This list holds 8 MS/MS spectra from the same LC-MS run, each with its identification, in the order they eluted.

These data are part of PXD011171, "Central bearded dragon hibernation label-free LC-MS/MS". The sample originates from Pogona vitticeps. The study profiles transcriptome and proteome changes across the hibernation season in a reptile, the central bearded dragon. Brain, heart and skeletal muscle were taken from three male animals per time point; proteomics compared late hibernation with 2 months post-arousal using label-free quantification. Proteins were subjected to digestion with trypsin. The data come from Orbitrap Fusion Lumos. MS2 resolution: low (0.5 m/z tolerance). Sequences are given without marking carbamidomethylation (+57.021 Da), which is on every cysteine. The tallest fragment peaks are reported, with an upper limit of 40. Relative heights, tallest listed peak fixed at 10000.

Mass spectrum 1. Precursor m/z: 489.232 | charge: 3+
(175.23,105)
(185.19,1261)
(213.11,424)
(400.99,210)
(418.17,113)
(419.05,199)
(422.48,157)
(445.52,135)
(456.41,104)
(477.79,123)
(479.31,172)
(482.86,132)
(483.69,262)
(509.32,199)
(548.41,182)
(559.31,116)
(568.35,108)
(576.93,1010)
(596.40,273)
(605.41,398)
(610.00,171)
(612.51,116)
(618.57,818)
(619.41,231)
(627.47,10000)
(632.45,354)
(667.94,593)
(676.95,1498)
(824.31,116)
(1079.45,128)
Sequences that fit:
  LVTGDRNNSSSCR - 0.99
Intensity explained: 82%
Bonds covered: 4 of 12
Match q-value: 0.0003
Source protein: Gap junction protein (GJA1, A0A6J0TUH9)
Interpreted peaks: {"a2": 185.19, "b2": 213.11, "parent-H2O+++": 483.69, "y10++": 576.93, "y5": 596.40, "y11-H2O++": 618.57, "y11++": 627.47, "y12-H2O++": 667.94, "y12++": 676.95}

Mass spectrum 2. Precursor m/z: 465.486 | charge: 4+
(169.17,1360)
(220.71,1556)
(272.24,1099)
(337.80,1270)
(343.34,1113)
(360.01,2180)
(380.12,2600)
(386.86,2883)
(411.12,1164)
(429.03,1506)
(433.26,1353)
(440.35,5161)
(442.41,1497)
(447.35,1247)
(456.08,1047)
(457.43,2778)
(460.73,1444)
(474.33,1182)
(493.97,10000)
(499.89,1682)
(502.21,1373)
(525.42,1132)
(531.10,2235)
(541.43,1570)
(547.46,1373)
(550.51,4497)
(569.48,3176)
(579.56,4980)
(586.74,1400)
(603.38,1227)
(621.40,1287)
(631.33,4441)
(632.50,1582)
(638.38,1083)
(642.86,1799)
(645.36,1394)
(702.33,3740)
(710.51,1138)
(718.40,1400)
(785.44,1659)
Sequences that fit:
  TERDEAPFKCGKPAPR - 0.99
Intensity explained: 41%
Bonds covered: 9 of 15
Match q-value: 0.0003
Source protein: Centrosomal protein of 170 kDa protein B isoform X1 (CEP170B, A0ABM5FBR9)
Interpreted peaks: {"y4++": 220.71, "y2": 272.24, "y3": 343.34, "y10+++": 386.86, "y4": 440.35, "y8++": 457.43, "b4": 502.21, "y9++": 531.10, "y10++": 579.56, "b5": 631.33, "b5 M+1": 632.50, "b6": 702.33, "b12++": 710.51, "y7": 785.44}

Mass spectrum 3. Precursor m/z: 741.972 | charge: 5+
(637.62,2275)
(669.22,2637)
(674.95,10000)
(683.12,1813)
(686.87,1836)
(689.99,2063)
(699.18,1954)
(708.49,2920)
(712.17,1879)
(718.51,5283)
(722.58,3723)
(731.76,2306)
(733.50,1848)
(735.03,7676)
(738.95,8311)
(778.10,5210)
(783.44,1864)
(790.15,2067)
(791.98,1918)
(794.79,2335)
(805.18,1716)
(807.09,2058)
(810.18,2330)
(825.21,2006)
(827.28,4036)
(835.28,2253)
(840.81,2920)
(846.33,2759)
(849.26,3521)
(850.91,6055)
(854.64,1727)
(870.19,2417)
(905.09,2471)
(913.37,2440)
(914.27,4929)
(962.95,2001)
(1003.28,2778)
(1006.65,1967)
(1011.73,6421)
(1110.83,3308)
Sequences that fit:
  QIQQSNKTNDTVEPTPVQTQGQVNDENRRPQR - 0.90
Intensity explained: 21%
Bonds covered: 5 of 31
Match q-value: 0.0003
Source protein: Protein LSM14 homolog B isoform X1 (LSM14B, A0A6J0USV4)
Interpreted peaks: {"y17+++": 674.95, "b6": 699.18, "b7": 827.28, "y16++": 962.95, "y17++": 1011.73, "y19++": 1110.83}

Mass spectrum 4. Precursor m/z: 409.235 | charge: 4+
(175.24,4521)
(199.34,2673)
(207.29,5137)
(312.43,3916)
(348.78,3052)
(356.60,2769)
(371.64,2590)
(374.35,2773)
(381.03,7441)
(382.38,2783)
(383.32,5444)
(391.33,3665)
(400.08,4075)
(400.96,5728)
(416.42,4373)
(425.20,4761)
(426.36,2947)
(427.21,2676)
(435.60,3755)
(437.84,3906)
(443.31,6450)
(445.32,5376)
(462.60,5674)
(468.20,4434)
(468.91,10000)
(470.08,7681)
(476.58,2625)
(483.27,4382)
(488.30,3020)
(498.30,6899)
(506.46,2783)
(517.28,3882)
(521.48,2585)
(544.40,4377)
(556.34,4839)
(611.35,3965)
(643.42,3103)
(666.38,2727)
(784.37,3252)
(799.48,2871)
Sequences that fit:
  LLHETKKDILMHR - 0.99
Intensity explained: 15%
Bonds covered: 5 of 12
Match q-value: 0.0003
Source protein: Cytosolic non-specific dipeptidase (CNDP2, A0ABM5GB30)
Interpreted peaks: {"y1": 175.24, "a2": 199.34, "y3": 443.31, "b8++": 483.27, "y4": 556.34, "y6": 784.37}

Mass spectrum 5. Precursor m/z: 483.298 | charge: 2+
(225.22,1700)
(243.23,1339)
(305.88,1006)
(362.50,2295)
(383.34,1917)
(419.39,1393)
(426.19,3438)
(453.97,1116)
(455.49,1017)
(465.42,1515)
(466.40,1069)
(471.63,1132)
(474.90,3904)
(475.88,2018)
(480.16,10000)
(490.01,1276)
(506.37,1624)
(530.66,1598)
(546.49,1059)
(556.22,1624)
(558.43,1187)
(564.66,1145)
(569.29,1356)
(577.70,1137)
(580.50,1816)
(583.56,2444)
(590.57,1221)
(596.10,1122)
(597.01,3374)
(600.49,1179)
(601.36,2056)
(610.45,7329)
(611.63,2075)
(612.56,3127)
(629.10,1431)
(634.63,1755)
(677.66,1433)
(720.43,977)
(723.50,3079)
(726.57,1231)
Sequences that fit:
  ELILKGHR - 0.85
Intensity explained: 25%
Bonds covered: 2 of 7
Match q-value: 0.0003
Source protein: Pecanex-like protein (PCNX3, A0ABM5F4P4)
Interpreted peaks: {"b2-H2O": 225.22, "b2": 243.23, "y5++": 305.88, "y6++": 362.50, "b5-NH3": 580.50, "y5": 610.45, "y5 M+1": 611.63, "y6": 723.50}

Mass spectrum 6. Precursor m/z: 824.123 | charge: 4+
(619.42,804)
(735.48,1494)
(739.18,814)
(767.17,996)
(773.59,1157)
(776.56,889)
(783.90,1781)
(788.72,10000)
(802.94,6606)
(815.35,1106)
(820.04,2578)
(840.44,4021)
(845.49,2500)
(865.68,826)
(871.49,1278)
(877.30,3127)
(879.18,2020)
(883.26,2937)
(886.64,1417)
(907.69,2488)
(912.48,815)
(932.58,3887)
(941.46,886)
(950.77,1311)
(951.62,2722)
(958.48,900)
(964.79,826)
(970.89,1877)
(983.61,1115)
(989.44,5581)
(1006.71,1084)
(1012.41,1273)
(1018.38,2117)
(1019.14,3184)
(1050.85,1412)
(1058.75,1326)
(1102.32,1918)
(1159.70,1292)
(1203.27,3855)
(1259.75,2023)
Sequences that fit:
  SGPSGDFQLSDSSQSGPSGERCPKPEGSGVSGR - 0.90
Intensity explained: 38%
Bonds covered: 11 of 32
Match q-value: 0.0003
Source protein: Mitochondrial antiviral-signaling protein (MAVS, A0A6J0UNL2)
Interpreted peaks: {"y7": 619.42, "y23+++": 773.59, "y25+++": 840.44, "y9": 845.49, "b9-H2O": 871.49, "y17++": 879.18, "y18++": 907.69, "b10-H2O": 958.48, "y29+++": 989.44, "y30+++": 1018.38, "y21++": 1058.75, "y22++": 1102.32, "y23++": 1159.70, "y24++": 1203.27, "y25++": 1259.75}

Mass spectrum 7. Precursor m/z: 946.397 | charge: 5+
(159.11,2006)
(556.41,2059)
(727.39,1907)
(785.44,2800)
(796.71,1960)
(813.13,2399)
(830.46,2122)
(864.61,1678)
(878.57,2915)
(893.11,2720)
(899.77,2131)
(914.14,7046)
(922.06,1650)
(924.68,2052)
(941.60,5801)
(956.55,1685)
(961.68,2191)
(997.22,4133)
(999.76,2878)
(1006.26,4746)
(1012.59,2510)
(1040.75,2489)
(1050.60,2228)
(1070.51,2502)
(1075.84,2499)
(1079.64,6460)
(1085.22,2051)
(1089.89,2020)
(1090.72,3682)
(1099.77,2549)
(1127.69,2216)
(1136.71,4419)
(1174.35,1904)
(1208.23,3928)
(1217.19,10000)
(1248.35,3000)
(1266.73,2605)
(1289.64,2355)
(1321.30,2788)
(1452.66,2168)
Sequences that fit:
  SITFQKCEHTSLCYAPSWVCDGSNDCGDYSDEQNCPGVRK - 0.90
Intensity explained: 49%
Bonds covered: 14 of 39
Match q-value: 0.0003
Source protein: Prolow-density lipoprotein receptor-related protein 1 isoform X1 (LRP1, A0A6J0SDP0)
Interpreted peaks: {"imm W": 159.11, "y5": 556.41, "y14++": 813.13, "y7": 830.46, "b14++": 878.57, "y15++": 893.11, "b15++": 914.14, "b17++": 1006.26, "y9-NH3": 1070.51, "y19++": 1079.64, "y28+++": 1099.77, "y20++": 1136.71, "y21++": 1217.19, "y22++": 1266.73, "y11": 1289.64, "y12": 1452.66}

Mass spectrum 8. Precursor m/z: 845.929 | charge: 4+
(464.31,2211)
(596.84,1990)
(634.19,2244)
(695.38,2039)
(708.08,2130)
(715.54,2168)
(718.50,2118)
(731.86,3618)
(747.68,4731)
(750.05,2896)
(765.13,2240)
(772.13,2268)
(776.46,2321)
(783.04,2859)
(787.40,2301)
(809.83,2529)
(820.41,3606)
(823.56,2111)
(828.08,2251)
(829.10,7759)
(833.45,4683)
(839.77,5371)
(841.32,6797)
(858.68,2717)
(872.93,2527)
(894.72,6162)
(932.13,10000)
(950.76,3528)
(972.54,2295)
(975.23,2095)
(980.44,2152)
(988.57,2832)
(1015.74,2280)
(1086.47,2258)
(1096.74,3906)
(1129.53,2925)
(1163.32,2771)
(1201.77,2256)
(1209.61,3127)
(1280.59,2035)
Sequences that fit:
  KVPSRVTNGELLAQYMIEAANDFGPQSPYGK - 0.90
Intensity explained: 33%
Bonds covered: 11 of 30
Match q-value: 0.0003
Source protein: Endophilin-B2 (SH3GLB2, A0ABM5F774)
Interpreted peaks: {"y4": 464.31, "b14++": 747.68, "y7": 776.46, "b15++": 829.10, "y8": 833.45, "b16++": 894.72, "b17++": 950.76, "y9": 980.44, "b18++": 1015.74, "b20++": 1086.47, "y11": 1209.61, "y12": 1280.59}